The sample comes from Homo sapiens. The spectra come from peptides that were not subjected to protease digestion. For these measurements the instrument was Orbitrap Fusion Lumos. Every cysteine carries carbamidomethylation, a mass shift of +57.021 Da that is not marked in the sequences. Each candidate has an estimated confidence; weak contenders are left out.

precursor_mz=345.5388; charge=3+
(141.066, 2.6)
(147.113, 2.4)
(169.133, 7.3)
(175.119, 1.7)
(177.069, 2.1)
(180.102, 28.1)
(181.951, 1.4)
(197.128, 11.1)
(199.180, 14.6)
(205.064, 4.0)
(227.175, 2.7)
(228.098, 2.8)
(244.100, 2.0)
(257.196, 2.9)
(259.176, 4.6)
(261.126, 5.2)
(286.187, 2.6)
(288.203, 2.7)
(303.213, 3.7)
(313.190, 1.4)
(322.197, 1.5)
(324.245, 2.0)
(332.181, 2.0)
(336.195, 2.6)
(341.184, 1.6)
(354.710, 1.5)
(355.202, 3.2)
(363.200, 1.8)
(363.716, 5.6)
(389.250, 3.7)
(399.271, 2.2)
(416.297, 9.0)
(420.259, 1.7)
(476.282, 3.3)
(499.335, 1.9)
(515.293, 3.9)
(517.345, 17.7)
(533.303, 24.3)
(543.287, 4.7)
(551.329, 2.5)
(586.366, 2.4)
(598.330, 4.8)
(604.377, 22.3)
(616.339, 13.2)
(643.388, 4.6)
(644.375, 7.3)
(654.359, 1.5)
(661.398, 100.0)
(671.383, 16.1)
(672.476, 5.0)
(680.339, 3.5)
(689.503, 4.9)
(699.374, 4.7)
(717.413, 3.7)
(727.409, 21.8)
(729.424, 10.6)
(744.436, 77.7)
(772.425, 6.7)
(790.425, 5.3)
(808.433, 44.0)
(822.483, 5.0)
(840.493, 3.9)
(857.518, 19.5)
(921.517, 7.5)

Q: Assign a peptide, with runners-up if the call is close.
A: ILM(+15.99)GSTLRK
Assignment confidence: 99%
Could also be: none

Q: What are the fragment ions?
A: {"y1": 147.113, "int(M(+15.99)G-CO)": 177.069, "a2": 199.180, "int(M(+15.99)G)": 205.064, "b2": 227.175, "y4^2+": 259.176, "int(LM(+15.99))": 261.126, "y2-NH3": 286.187, "y2": 303.213, "y6-H2O^2+": 322.197, "y3-NH3": 399.271, "y3": 416.297, "y4-H2O": 499.335, "y4": 517.345, "y5-H2O": 586.366, "y5": 604.377, "y6-H2O": 643.388, "y6-NH3": 644.375, "y6": 661.398, "y7-CH4SO": 744.436, "y7-H2O": 790.425, "y7": 808.433, "y8-CH4SO": 857.518, "y8": 921.517}

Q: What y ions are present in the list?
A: y1, y2, y3, y4, y5, y6, y7 and y8.